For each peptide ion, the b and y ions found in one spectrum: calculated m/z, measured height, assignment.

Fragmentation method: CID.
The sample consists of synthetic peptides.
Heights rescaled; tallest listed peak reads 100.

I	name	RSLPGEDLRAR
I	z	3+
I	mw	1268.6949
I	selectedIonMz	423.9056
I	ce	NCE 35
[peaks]
(175.119 3) = y1
(179.116 1) = b3^2
(201.632 1) = y3^2
(227.642 1) = b4^2
(244.140 1) = b2
(246.156 3) = y2
(256.153 1) = b5^2
(258.174 100) = y4^2
(315.688 6) = y5^2
(320.674 1) = b6^2
(357.224 3) = b3
(380.209 1) = y6^2
(402.257 1) = y3
(408.720 1) = y7^2
(434.730 1) = b8^2
(454.277 1) = b4
(457.246 2) = y8^2
(511.299 2) = b5
(512.780 2) = b9^2
(513.788 2) = y9^2
(515.341 1) = y4
(548.299 2) = b10^2
(557.304 5) = y10^2
(630.368 1) = y5
(640.341 3) = b6
(755.368 28) = b7
(759.411 1) = y6
(816.432 1) = y7
(868.452 1) = b8
(913.485 1) = y8
(1113.601 1) = y10
$$$$

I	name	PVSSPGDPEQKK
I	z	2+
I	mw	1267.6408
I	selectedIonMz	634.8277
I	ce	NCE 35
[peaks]
(197.128 12) = b2
(275.208 4) = y2
(284.160 13) = b3
(371.193 21) = b4
(401.209 1) = y7^2
(403.266 17) = y3
(449.735 29) = y8^2
(468.245 3) = b5
(493.251 5) = y9^2
(525.267 2) = b6
(532.309 2) = y4
(536.767 82) = y10^2
(561.775 2) = b11^2
(586.301 23) = y11^2
(629.362 84) = y5
(640.294 15) = b7
(737.346 1) = b8
(744.389 3) = y6
(801.410 8) = y7
(866.389 11) = b9
(898.463 100) = y8
(985.495 25) = y9
(994.448 7) = b10
(1072.527 73) = y10
(1122.543 11) = b11
(1171.595 2) = y11
$$$$

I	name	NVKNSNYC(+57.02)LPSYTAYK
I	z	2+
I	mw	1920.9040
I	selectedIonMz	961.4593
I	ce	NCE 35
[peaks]
(310.176 3) = y2
(342.214 2) = b3
(381.213 3) = y3
(456.257 6) = b4
(482.261 9) = y4
(490.716 1) = b8^2
(543.289 4) = b5
(547.258 1) = b9^2
(551.766 1) = y9^2
(633.297 1) = y10^2
(639.301 2) = b11^2
(645.324 4) = y5
(657.331 4) = b6
(690.319 1) = y11^2
(732.356 5) = y6
(771.356 1) = b13^2
(790.856 1) = y13^2
(806.875 1) = b14^2
(820.395 5) = b7
(829.409 100) = y7
(854.904 90) = y14^2
(888.406 3) = b15^2
(904.438 13) = y15^2
(942.493 20) = y8
(980.425 4) = b8
(1093.510 29) = b9
(1102.524 31) = y9
(1190.562 2) = b10
(1265.587 24) = y10
(1277.594 2) = b11
(1379.630 14) = y11
(1440.658 4) = b12
(1466.662 23) = y12
(1541.705 3) = b13
(1580.705 37) = y13
(1612.742 5) = b14
(1708.800 3) = y14
(1775.806 4) = b15
$$$$